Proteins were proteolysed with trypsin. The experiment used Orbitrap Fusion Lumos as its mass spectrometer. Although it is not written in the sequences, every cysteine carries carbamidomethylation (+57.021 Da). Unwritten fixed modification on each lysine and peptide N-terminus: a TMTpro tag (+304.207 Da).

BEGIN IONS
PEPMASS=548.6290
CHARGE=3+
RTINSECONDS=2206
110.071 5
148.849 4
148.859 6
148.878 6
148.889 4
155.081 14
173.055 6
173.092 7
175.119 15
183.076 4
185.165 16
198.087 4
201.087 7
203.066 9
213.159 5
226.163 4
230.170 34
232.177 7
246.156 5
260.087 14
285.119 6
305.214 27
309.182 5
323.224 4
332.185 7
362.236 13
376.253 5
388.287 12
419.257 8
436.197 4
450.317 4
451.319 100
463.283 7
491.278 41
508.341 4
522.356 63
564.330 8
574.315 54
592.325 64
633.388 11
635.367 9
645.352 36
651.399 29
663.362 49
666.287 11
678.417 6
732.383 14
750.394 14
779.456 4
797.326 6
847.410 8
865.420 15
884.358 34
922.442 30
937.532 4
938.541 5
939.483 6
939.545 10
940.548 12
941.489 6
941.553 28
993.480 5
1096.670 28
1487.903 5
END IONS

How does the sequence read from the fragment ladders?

Given a precursor m/z of 548.6290 and a charge of 3+, the neutral mass equals 1642.865 Da.

y ladder, starting at 19.018 for water plus a proton, read from the C-terminus:
y1 451.319: +432.301 = K(+304.21)
y2 522.356: +71.037 = A
y3 651.399: +129.043 = E
y(n) 779.456: +128.057 = a gap (could be Q, or A + G, in either order)
Taking the last y ion from MH+ leaves 864.42 = an unassigned stretch

Reading the b ions from the N-terminus, with a proton (1.007) as the start:
b1 362.236: +361.229 = G with the terminal +304.21
b2 491.278: +129.042 = E
b3 592.325: +101.047 = T
b4 663.362: +71.037 = A
b5 750.394: +87.032 = S
b6 865.420: +115.026 = D
b7 922.442: +57.022 = G
b8 993.480: +71.038 = A
From the final b ion to the full peptide (MH+, water subtracted): 632.38 = an unassigned stretch

Spectrum assigned to GETASDGAEAK (calc. 1642.866 Da).

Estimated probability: 99%
Marked peaks: {"y1": 451.319, "y1(2+)": 226.163, "y2": 522.356, "y3": 651.399, "y5": 779.456, "b1": 362.236, "b2": 491.278, "b3": 592.325, "b4": 663.362, "b5": 750.394, "b6": 865.420, "b7": 922.442, "b8": 993.480, "y3-18": 633.388, "b3-18": 574.315, "b4-18": 645.352, "b5-18": 732.383, "b6-18": 847.410, "a2": 463.283, "a3": 564.330, "a4": 635.367, "internal TA-18": 155.081, "internal DG": 173.055, "internal TA": 173.092, "internal AE-18": 183.076, "internal AE": 201.087, "internal SD": 203.066, "internal SDG": 260.087, "cleaved tag": 305.214}